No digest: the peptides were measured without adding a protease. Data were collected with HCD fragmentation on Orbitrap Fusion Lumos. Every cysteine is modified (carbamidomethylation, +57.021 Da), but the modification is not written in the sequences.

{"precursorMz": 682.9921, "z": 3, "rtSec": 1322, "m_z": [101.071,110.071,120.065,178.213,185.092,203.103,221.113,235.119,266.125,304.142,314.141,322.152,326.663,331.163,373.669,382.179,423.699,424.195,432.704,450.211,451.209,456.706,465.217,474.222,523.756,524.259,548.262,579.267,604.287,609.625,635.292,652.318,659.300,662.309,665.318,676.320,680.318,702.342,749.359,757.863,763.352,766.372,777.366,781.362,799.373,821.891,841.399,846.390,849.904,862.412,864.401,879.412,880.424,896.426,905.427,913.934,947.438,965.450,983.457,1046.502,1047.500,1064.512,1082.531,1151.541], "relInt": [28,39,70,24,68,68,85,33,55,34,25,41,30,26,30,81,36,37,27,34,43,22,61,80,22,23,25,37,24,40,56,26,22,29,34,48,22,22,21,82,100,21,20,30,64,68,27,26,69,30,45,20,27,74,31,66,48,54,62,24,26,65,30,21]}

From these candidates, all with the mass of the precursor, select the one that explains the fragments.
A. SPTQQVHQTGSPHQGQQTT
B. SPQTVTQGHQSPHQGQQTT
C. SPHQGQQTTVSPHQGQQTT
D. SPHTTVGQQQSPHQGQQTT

C. b and y ions with a match: 12 for A, 11 for B, 20 for C and 12 for D.

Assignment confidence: 0.99
Peak annotations: 101.071 (imm(Q)); 110.071 (imm(H)); 120.065 (y1); 185.092 (b2); 203.103 (y2-18); 221.113 (y2); 235.119 (internal PH); 266.125 (internal HQ); 304.142 (b3-18); 322.152 (b3); 331.163 (y3-18); 373.669 (b7-17^2); 382.179 (b7^2); 423.699 (b8-18^2); 424.195 (b8-17^2); 432.704 (b8^2); 450.211 (b4); 451.209 (internal HQGQ); 474.222 (b9-18^2); 523.756 (b10-18^2); 524.259 (b10-18^2+i); 548.262 (internal PHQGQ); 635.292 (b6); 662.309 (y6); 676.320 (internal PHQGQQ); 763.352 (b7); 777.366 (b15-17^2); 781.362 (y7-18); 799.373 (y7); 841.399 (b16-17^2); 846.390 (b8-18); 849.904 (b16^2); 864.401 (b8); 896.426 (y8); 905.427 (b17-17^2); 913.934 (b17^2); 947.438 (b9-18); 965.450 (b9); 983.457 (y9); 1046.502 (b10-18); 1047.500 (b10-18+i); 1064.512 (b10); 1082.531 (y10); 1151.541 (b11)